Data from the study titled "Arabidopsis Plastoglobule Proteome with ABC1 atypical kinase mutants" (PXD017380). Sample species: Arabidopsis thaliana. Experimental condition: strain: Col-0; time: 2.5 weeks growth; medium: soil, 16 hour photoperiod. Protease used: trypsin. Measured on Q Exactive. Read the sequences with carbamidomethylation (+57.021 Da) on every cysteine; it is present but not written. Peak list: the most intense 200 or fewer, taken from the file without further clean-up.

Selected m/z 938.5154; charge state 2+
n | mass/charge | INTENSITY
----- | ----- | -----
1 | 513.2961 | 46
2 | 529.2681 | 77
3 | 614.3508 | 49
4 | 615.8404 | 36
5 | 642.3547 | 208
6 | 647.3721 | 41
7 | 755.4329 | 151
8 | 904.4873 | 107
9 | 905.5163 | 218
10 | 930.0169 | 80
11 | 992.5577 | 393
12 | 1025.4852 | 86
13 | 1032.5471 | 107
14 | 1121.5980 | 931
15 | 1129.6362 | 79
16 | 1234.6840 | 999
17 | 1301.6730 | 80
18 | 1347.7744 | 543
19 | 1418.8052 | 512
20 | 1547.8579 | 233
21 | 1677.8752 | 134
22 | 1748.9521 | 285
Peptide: KAEEALIESGLNYAIVR
Confidence: 90%
PTMs: none | Calculated mass: 1875.0102 Da | Error: +3.2 ppm | Backbone bonds with an ion: 7 of 16 | Order not shown by the fragments: K1-E3, G10-R17
Fragment assignments:
529.2681,b5
614.3508,a6
642.3547,b6
755.4329,b7
905.5163,y8
930.0169,precursor-NH3²⁺
992.5577,y9
1121.5980,y10
1234.6840,y11
1347.7744,y12
1418.8052,y13
1547.8579,y14